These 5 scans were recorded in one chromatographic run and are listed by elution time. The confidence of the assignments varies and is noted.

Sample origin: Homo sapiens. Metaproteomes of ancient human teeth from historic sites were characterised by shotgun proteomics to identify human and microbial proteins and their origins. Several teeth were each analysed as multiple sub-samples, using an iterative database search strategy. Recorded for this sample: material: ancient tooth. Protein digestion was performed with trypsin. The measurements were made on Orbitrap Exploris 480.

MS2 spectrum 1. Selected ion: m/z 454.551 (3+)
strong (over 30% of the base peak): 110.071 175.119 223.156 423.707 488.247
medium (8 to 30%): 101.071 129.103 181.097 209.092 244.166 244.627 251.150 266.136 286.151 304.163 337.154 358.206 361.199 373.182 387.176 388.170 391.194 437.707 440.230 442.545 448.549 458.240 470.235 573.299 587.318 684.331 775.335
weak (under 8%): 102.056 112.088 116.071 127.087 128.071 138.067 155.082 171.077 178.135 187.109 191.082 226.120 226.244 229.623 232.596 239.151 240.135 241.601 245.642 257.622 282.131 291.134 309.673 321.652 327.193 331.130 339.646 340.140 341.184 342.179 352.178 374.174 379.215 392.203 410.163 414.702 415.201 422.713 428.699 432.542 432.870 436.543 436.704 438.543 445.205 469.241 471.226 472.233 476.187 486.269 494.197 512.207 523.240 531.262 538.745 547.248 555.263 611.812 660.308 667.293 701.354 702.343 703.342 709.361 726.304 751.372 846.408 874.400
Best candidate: unknown

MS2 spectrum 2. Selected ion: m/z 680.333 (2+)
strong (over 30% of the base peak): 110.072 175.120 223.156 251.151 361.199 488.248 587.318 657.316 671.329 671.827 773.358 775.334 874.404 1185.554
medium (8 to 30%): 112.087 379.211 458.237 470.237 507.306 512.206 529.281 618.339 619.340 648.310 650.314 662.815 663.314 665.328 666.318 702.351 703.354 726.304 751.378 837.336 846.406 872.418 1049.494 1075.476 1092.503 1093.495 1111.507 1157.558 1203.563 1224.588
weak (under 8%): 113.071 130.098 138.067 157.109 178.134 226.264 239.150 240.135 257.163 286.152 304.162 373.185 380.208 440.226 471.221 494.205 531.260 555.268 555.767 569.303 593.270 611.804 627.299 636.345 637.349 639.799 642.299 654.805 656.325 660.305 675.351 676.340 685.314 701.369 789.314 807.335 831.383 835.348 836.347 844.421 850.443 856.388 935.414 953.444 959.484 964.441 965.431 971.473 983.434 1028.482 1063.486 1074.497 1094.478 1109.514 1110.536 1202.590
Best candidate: HIQKEDVPSER with a sodium ion in place of a proton (+21.982 Da); the site is not settled (prob. 0.90)
Source protein: Alpha-S1-casein (CSN1S1, P02662); Location: 95-105
Peak annotations: 110.072 immonium H, 112.087 immonium R-NH3, 157.109 y1-H2O, 175.120 y1, 223.156 a2, 251.151 b2, 257.163 internal-QK, 286.152 y2-H2O, 304.162 y2, 361.199 b3-H2O, 373.185 y3-H2O, 379.211 b3, 470.237 y4-H2O, 471.221 y4-NH3, 488.248 y4, 507.306 b4, 555.268 y9++, 555.767 y9++ 13C, 569.303 y5-H2O, 587.318 y5, 611.804 y10++, 618.339 b5-H2O, 636.345 b5, 671.329 precursor-H2O++, 671.827 precursor-NH3++, 773.358 b6, 835.348 y7-H2O, 836.347 y7-NH3, 872.418 b7, 964.441 y8-NH3, 1092.503 y9-NH3, 1109.514 y9, 1157.558 a10, 1185.554 b10

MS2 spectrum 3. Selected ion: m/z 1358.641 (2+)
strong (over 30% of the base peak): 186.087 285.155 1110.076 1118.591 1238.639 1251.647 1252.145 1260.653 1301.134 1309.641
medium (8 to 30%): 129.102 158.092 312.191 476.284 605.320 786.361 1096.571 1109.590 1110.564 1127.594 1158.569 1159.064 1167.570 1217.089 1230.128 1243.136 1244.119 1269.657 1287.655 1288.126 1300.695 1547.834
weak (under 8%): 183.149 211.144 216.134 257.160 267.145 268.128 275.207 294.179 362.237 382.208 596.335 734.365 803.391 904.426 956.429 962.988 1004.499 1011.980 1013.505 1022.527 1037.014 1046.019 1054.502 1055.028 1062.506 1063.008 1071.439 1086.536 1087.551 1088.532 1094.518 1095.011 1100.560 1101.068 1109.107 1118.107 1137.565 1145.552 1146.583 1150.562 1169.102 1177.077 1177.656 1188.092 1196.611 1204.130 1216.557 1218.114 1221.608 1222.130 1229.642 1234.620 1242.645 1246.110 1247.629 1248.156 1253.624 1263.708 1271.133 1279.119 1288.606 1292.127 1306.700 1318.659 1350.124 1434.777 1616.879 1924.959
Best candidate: NAVPITPTLNREQLS(+79.97)TS(+79.97)EENSKK (prob. 0.80) or NAVPITPTLNREQLS(+79.97)T(+79.97)SEENSKK (prob. 0.05) or none of these (prob. 0.15)
The site of the modification is ambiguous.
Source protein: Alpha-S2-casein (CSN1S2, P02663); Location: 130-152
Peak annotations for the first candidate: 129.102 y1-H2O, 158.092 a2, 186.087 b2, 257.160 a3, 267.145 b3-H2O, 268.128 b3-NH3, 275.207 y2, 285.155 b3, 294.179 internal-PIT-H2O, 312.191 internal-PIT, 362.237 y3, 382.208 b4, 476.284 y4, 596.335 b6, 605.320 y5, 734.365 y6, 803.391 y7-H3PO4, 904.426 y8-H3PO4, 1011.980 y17-H3PO4++, 1062.506 y18-H3PO4++, 1063.008 y18-H3PO4++ 13C, 1071.439 y9-H3PO4, 1167.570 y20-H3PO4++, 1177.656 b11, 1216.557 y20++, 1217.089 y21-H3PO4++, 1306.700 b12, 1309.641 precursor-H3PO4++, 1350.124 precursor-NH3++, 1434.777 b13, 1547.834 b14, 1616.879 b15-H3PO4

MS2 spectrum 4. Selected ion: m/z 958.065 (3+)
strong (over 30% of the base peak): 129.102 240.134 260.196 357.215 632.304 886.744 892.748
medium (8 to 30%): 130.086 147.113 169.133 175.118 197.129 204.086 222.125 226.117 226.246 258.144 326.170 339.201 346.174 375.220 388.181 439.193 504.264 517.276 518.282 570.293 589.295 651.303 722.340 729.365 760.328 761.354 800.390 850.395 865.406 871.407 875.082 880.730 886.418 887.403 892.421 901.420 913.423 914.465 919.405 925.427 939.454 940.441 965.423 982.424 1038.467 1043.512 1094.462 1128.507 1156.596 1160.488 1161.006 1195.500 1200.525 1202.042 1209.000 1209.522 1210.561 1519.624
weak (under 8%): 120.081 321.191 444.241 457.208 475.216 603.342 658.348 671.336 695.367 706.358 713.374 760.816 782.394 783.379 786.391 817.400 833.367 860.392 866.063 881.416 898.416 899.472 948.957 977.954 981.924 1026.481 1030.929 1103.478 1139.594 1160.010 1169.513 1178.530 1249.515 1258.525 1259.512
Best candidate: EKVNELSKDIGS(+79.97)ES(+79.97)TEDQAM(+15.99)EDIK as its M+1 isotope (prob. 0.55) or EKVNELS(+79.97)KDIGSES(+79.97)TEDQAM(+15.99)EDIK as its M+1 isotope (prob. 0.30) or EKVNELS(+79.97)KDIGS(+79.97)ESTEDQAM(+15.99)EDIK as its M+1 isotope (prob. 0.05)
The site of the modification is ambiguous.
Source protein: Alpha-S1-casein (CSN1S1, P02662); Location: 50-73
Peak annotations for the first candidate: 129.102 y1-H2O, 130.086 y1-NH3, 147.113 y1, 240.134 b2-H2O, 258.144 b2, 260.196 y2, 339.201 b3-H2O, 357.215 b3, 375.220 y3, 444.241 internal-LSKD, 504.264 y4, 570.293 b10-NH3++, 651.303 y5, 695.367 b6-H2O, 706.358 b13-H3PO4++, 713.374 b6, 722.340 y6, 782.394 b7-H2O, 783.379 b7-NH3, 833.367 y7-NH3, 850.395 y7, 901.420 y8-CH4SO, 965.423 y8, 1030.929 y18-H3PO4++, 1094.462 y9, 1139.594 b10-NH3, 1195.500 y10, 1209.000 y21-H3PO4++, 1258.525 y22-H3PO4++

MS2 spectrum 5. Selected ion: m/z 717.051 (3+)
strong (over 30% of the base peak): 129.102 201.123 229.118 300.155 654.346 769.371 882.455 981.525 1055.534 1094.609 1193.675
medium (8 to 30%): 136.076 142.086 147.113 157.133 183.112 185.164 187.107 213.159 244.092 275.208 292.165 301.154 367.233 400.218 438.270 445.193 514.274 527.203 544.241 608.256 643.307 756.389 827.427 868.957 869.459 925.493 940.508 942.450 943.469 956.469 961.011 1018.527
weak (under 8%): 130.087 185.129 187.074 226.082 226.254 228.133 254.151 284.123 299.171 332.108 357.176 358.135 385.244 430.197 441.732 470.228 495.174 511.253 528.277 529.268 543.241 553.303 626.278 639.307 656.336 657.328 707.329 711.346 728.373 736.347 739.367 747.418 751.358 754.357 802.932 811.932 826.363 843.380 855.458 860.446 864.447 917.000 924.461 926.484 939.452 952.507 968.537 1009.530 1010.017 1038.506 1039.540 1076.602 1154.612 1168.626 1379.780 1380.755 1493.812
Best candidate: IDALNENK(+58.01)VLVLDTDYKK (prob. 0.75) or none of these (prob. 0.25)
Peak annotations: 129.102 y1-H2O, 130.087 y1-NH3, 136.076 immonium Y, 147.113 y1, 157.133 internal-AL-CO, 185.129 internal-AL, 185.164 internal-VL-CO, 201.123 a2, 213.159 internal-VL, 226.082 internal-NE-H2O, 228.133 internal-LN, 229.118 b2, 244.092 internal-NE, 275.208 y2, 292.165 internal-YK, 299.171 internal-ALN, 300.155 b3, 332.108 internal-DTD, 357.176 internal-LNE, 358.135 internal-NEN, 400.218 internal-NK(+58.01)V, 438.270 y3, 441.732 y7++, 445.193 internal-LDTD, 470.228 b8-NH3++, 495.174 internal-DTDY, 528.277 b9++, 553.303 y4, 654.346 y5, 747.418 y12++, 751.358 y6-H2O, 769.371 y6, 802.932 y13-H2O++, 811.932 y13++, 860.446 y14-NH3++, 864.447 y7-H2O, 868.957 y14++, 869.459 y14++ 13C, 882.455 y7, 925.493 y15++, 939.452 b8-NH3, 952.507 y16-NH3++, 956.469 b8, 961.011 y16++, 981.525 y8, 1009.530 y17-H2O++, 1010.017 y17-NH3++, 1018.527 y17++, 1038.506 b9-NH3, 1055.534 b9, 1076.602 y9-H2O, 1094.609 y9, 1168.626 b10, 1193.675 y10, 1379.780 y11, 1493.812 y12